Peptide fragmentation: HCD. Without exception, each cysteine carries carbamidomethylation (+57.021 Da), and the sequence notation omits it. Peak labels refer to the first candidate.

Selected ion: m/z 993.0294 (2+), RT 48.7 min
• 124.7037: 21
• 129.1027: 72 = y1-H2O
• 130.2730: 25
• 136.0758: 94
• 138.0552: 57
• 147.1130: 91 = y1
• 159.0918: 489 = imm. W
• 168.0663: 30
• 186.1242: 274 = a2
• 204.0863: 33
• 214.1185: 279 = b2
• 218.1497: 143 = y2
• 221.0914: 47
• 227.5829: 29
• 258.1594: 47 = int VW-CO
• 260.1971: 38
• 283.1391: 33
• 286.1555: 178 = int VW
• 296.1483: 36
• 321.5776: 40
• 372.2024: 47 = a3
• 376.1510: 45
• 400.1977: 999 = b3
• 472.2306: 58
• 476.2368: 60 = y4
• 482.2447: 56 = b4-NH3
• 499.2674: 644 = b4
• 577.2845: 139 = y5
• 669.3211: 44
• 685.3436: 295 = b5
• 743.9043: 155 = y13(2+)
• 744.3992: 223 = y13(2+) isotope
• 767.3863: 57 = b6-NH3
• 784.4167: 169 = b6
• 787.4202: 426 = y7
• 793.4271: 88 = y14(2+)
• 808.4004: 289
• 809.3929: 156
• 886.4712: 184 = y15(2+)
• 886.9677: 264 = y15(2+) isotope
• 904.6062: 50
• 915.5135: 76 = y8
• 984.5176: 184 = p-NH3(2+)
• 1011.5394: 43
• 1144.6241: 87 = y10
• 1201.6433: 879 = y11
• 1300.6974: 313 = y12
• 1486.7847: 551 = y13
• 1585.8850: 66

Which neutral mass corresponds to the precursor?
Result 1984.044 Da; calc: (m/z − 1.00728) × 2.

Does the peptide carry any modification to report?
No.

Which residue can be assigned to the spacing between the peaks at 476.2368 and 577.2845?
Observed difference: 101.0477. Matching residue: threonine (T). Residue mass: 101.0477.

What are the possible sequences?
1. NVWVWVGTQKPLTEEAK [0.99]

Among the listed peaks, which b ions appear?
b2, b3, b4, b5 and b6.

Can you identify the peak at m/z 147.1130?
m/z 147.1130, ion y1, the last residue (K), charge 1+.

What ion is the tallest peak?
m/z: 400.1977 | Ion: b3 | Description: the first 3 residues (NVW), charge 1+